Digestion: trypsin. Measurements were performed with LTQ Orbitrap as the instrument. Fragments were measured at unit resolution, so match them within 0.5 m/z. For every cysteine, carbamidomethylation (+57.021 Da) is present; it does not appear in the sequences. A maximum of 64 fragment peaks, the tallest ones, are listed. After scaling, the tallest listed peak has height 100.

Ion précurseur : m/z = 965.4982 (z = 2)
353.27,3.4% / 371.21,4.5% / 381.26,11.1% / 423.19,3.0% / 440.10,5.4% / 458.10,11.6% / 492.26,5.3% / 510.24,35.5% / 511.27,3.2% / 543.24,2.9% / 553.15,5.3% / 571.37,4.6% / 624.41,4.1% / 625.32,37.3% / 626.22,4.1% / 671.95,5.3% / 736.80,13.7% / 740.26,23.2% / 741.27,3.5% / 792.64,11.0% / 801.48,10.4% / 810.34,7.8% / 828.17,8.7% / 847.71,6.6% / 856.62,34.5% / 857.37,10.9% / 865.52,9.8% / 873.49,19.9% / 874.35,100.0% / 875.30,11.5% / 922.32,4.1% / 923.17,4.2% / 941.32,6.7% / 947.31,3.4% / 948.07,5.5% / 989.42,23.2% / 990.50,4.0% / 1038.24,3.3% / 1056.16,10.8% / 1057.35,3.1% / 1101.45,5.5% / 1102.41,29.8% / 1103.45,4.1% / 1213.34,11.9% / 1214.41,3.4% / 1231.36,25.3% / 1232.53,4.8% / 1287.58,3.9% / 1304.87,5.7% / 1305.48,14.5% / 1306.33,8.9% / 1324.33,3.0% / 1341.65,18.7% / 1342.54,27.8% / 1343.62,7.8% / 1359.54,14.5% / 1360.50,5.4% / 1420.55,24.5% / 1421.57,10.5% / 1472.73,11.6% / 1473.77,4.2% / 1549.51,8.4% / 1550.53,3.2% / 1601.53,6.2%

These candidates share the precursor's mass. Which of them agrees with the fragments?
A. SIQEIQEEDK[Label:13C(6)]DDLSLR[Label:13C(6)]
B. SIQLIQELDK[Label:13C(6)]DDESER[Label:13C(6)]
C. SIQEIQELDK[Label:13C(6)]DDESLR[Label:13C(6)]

C
b and y ions matched: 15 for A, 6 for B and 23 for C.

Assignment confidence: secure, 99%
Fragment annotation: 381.26 (y3); 510.24 (y4); 625.32 (y5); 740.26 (y6); 874.35 (y7); 989.42 (y8); 1102.41 (y9); 1231.36 (y10); 1359.54 (y11); 1472.73 (y12); 736.80 (y12++); 1601.53 (y13); 801.48 (y13++); 865.52 (y14++); 458.10 (b4); 571.37 (b5); 828.17 (b7); 941.32 (b8); 1056.16 (b9); 1305.48 (b11); 1420.55 (b12); 1549.51 (b13); 492.26 (y4-H2O); 857.37 (y7-NH3); 1341.65 (y11-H2O); 1342.54 (y11-NH3); 856.62 (y14-H2O++); 440.10 (b4-H2O); 553.15 (b5-H2O); 810.34 (b7-H2O); 1287.58 (b11-H2O); 543.24 (a5); 511.27 (y4 13C); 626.22 (y5 13C); 741.27 (y6 13C); 875.30 (y7 13C); 990.50 (y8 13C); 1057.35 (b9 13C); 1103.45 (y9 13C); 1232.53 (y10 13C); 1306.33 (b11 13C); 1343.62 (y11-NH3 13C); 1360.50 (y11 13C); 1421.57 (b12 13C); 1473.77 (y12 13C); 1550.53 (b13 13C)